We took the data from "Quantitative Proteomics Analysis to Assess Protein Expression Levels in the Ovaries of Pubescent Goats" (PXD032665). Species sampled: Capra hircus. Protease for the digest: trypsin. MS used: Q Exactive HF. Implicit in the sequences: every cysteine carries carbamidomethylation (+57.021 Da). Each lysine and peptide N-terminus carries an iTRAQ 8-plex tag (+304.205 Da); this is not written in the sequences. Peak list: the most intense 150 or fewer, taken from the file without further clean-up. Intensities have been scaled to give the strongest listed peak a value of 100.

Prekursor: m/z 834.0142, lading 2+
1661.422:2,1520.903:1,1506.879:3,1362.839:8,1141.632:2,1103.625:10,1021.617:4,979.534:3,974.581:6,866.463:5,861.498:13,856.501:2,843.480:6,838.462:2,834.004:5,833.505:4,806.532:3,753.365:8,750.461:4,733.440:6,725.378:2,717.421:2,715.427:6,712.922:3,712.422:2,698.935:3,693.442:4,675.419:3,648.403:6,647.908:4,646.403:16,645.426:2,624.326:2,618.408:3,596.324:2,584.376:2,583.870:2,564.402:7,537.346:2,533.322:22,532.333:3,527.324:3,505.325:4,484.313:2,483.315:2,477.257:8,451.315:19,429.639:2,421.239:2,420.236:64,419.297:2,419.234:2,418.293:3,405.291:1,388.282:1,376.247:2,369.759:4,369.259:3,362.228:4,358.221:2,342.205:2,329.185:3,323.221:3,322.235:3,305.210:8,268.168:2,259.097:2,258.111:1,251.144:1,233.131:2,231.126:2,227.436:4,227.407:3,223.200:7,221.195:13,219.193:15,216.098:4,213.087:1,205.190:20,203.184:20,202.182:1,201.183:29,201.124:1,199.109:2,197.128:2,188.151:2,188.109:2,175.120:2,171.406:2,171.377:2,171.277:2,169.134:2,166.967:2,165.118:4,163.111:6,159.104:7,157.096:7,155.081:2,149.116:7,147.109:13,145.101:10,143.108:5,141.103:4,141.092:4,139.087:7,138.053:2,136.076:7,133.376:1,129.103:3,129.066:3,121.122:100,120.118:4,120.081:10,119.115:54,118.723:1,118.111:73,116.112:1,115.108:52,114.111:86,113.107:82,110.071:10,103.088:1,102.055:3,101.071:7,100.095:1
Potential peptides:
- DILSQLEIK (99%)
PTMs: only the fixed ones | Formula: C61[13C]14H131N17[15N]2O22 | Error: +0.7 ppm | Cleavages seen: 8 of 8 | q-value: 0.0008 | Order not fixed by the main ion series: none
Peak identities: 101.07 imm. Q | 102.06 imm. E | 113.11 reporter ion | 114.11 reporter ion | 115.11 reporter ion | 116.11 reporter ion | 118.11 reporter ion | 119.12 reporter ion | 120.12 reporter ion | 121.12 reporter ion | 305.21 whole tag | 420.24 b1 | 421.24 b1+i | 451.32 y1 | 505.33 a2 | 533.32 b2 | 564.40 y2 | 618.41 a3 | 646.40 b3 | 693.44 y3 | 715.43 b4-18 | 733.44 b4 | 806.53 y4 | 833.51 a5 | 843.48 b5-18 | 861.50 b5 | 974.58 b6 | 1021.62 y6 | 1103.63 b7